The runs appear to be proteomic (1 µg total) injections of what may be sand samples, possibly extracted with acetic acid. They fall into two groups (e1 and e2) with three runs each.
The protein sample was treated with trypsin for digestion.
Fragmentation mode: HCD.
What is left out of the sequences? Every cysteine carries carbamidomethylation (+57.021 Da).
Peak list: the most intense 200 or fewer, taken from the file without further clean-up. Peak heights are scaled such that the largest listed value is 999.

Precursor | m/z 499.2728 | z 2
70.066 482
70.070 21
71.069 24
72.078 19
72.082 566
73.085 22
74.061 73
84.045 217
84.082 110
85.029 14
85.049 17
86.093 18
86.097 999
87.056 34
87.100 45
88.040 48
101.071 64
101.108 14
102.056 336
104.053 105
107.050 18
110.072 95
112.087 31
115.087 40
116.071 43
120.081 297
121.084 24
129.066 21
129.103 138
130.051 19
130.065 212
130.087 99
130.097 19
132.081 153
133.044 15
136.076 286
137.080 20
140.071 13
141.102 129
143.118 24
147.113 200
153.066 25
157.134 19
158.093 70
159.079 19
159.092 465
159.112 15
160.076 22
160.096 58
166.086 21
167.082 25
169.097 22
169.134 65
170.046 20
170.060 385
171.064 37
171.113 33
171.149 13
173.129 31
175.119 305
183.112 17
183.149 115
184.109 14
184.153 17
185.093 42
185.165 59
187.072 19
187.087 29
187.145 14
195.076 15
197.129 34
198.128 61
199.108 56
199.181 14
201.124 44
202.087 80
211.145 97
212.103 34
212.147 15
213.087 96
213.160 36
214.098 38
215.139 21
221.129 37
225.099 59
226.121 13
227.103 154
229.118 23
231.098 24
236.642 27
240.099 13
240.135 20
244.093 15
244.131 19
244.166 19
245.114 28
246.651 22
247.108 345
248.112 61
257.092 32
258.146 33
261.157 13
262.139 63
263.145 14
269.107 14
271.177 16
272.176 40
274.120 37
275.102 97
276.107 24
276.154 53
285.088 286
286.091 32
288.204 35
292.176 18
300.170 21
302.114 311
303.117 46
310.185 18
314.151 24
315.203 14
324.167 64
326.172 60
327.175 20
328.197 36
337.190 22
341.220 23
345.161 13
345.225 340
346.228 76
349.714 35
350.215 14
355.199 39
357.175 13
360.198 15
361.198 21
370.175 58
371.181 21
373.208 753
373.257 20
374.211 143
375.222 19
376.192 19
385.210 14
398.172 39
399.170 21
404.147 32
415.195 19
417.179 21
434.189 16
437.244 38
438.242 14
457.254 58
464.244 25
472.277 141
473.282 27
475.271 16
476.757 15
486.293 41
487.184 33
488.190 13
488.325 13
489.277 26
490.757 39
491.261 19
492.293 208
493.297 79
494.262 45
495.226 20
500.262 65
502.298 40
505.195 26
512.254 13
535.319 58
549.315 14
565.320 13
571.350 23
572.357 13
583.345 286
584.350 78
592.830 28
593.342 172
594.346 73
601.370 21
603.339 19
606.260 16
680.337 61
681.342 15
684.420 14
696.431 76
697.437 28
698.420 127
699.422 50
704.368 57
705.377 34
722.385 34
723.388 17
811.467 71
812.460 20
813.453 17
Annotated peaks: y1 147.113, y2 276.154, y3 373.208, y4 486.293, y5 583.345, y5^2 292.176, y6 696.431, b2 302.114, b3 415.195, b4 512.254, b6 722.385, y1-18 129.103, y1-17 130.087, y2-18 258.146, y3-18 355.199, a2 274.120, prec-17^2 490.757, int(DIP) 326.172, immonium P 70.066, immonium E-18 84.045, immonium K-17 84.082, immonium L/I 86.097, immonium D 88.040, immonium K 101.108, immonium E 102.056, immonium W 159.092, immonium P isotope 71.069, immonium E-18 isotope 85.049, immonium L/I isotope 87.100, immonium W isotope 160.096, b2 isotope 303.117, int(DIP) isotope 327.175, y3 isotope 374.211, prec-17^2 isotope 491.261, y5 isotope 584.350, y6 isotope 697.437, b6 isotope 723.388
Leading candidate: WDIPLPEK
How sure: confident
Modified residues: none | Calculated mass: 996.5280 Da | Explained intensity: 38% | Observed mass: 996.531 Da | Order not shown by the fragments: W1-D2